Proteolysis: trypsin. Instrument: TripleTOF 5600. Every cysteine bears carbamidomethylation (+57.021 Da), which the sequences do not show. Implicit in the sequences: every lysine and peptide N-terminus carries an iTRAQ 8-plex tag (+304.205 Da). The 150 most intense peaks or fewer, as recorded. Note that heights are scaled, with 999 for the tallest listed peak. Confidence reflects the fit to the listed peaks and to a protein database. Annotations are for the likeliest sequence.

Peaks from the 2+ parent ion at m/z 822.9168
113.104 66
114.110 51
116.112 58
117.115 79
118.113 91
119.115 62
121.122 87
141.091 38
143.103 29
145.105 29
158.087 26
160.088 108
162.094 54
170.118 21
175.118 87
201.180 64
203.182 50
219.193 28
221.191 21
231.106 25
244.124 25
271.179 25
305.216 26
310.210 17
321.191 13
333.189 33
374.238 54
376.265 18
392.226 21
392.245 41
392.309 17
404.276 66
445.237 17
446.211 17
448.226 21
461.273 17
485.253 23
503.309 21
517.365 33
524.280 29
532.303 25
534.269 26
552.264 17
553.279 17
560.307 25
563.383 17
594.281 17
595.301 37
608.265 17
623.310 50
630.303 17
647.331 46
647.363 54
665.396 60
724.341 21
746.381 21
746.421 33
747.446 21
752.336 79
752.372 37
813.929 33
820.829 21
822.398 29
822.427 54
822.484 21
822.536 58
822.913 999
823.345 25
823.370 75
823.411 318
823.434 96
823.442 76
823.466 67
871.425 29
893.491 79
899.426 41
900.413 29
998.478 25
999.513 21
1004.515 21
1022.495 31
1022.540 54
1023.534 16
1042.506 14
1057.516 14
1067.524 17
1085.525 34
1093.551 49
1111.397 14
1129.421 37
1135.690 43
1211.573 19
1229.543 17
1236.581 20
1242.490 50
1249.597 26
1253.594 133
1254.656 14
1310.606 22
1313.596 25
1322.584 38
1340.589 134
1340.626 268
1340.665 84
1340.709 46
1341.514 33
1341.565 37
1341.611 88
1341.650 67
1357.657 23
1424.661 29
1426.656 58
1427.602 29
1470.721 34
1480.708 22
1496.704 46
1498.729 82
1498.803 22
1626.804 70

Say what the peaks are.
y1 175.118
y5 560.307
y7 746.421
y8 893.491
y9 1022.540
y10 1093.551
y11 1253.594
b1 392.245
b2 552.264
b3 623.310
b5 899.426
b6 998.478
b7 1085.525
b10 1357.657
b11 1470.721
y2-17 271.179
y9-18 1004.515
y11-17 1236.581
b2-18 534.269
b7-18 1067.524
b9-18 1211.573
b10-17 1340.626
a2 524.280
a5 871.425
prec-18^2+ 813.929
reporter ion 113.104
reporter ion 114.110
reporter ion 116.112
reporter ion 117.115
reporter ion 118.113
reporter ion 119.115
reporter ion 121.122

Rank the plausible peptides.
SCAEFVSGSQLR, confident, 99%

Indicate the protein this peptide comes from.
ATP synthase peripheral stalk subunit d, mitochondrial (Atp5pd, Q9DCX2), residues 100 to 111.

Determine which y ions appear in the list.
y1, y5, y7, y8, y9, y10 and y11.

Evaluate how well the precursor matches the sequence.
Theoretical m/z 822.9195; mass error -3.3 ppm.

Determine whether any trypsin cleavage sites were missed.
The peptide contains none.